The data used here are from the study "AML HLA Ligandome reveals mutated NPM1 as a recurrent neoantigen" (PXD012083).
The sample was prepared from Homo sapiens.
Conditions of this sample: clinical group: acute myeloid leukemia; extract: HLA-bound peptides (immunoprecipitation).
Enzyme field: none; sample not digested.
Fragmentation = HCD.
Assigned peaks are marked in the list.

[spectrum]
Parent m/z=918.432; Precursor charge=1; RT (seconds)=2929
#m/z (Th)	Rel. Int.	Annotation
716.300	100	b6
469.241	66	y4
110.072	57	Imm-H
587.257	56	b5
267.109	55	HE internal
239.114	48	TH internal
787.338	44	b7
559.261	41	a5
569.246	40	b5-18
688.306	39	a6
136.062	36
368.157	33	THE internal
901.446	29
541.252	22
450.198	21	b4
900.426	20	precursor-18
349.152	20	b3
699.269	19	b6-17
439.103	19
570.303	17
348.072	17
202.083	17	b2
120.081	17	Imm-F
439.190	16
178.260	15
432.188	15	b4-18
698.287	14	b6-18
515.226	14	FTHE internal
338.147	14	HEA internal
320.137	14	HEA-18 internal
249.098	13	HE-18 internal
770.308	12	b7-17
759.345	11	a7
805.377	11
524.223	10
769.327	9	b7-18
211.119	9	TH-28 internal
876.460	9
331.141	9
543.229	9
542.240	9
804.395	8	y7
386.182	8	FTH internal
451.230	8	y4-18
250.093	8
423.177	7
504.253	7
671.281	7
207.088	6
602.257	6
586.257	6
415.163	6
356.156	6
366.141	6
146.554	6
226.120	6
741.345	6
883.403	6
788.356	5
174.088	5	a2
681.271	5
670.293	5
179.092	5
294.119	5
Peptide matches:
* NSFTHEAL (confidence 99%)
Modifications: none
Bond coverage: 7 of 7
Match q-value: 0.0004
Source protein: Signal recognition particle receptor subunit alpha (SRPRA, P08240)
Residues: 45-52
Protein's organism: Homo sapiens
Measured neutral mass: 917.425 Da